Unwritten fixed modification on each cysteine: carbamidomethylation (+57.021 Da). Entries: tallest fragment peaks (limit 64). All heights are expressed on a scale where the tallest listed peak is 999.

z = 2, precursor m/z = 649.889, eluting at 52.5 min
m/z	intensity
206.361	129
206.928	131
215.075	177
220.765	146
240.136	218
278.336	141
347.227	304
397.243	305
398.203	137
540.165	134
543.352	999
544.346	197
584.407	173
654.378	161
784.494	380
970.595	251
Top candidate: VGTASVLQPVK[+72.0211]K
Probability: 0.35
Other candidates: something else (0.65)
Matched peaks:
* 240.136 = b3-H2O+
* 347.227 = y2+
* 397.243 = int. PVK[+72.0211]
* 398.203 = b5-H2O+
* 543.352 = y4+
* 654.378 = y5-NH3+
* 784.494 = y6+
* 970.595 = y8+

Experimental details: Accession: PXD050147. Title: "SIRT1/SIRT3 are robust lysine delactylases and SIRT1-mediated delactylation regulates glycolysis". Sample from Homo sapiens. Recorded for this sample: strain: HepG2; material: cells; health: hepatoblastoma; genotype: wild type; extract: lysine lactylation peptide enrichment (pan anti-Kla). Digestion of the proteins employed trypsin. Mass spectrometer: Q Exactive HF. Fragmentation method: HCD.